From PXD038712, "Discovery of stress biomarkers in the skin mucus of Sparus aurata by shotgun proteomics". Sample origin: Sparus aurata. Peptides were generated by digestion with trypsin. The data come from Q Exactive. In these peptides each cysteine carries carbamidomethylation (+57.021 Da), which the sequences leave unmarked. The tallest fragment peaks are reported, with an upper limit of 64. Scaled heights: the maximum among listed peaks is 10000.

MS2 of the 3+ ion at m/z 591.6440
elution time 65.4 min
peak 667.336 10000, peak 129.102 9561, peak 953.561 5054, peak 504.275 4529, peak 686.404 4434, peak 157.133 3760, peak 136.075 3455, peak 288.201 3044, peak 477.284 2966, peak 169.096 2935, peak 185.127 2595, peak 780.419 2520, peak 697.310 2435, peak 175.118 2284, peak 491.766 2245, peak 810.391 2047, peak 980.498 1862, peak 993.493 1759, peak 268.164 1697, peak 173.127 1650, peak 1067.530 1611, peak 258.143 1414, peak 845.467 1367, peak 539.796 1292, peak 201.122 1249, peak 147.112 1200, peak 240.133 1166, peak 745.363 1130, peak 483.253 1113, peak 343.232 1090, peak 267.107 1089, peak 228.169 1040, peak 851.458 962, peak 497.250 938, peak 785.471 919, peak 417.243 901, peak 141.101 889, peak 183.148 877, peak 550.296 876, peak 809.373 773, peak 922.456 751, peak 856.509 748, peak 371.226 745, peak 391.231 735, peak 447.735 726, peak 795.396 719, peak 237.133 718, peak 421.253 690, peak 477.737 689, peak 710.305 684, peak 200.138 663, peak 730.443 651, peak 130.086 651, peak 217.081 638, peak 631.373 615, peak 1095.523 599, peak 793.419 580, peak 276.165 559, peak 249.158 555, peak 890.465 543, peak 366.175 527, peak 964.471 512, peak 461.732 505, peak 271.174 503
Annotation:
175.118: y1
288.201: y2
417.243: y3
504.275: y4
667.336: y5
780.419: y6
851.458: y7
980.498: y8
1095.523: y9
745.363: y12++
185.127: b2
421.253: b4
550.296: b5
793.419: b7
922.456: b8
461.732: b8++
993.493: b9
497.250: b9++
271.174: y2-NH3
157.133: a2
217.081: internal SE
237.133: internal VH
240.133: internal EK-H2O
258.143: internal EK
267.107: internal HE
366.175: internal VHE
136.075: immonium Y
Interpretation: ALVHEKDEAIYSEIR (0.99)
PTMs: none
Calculated monoisotopic mass: 1771.9105 Da
Precursor error: -0.2 ppm
Cleavages seen: 13 of 14
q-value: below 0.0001
Precursor neutral mass: 1771.910 Da
Order taken from the database: A1-L2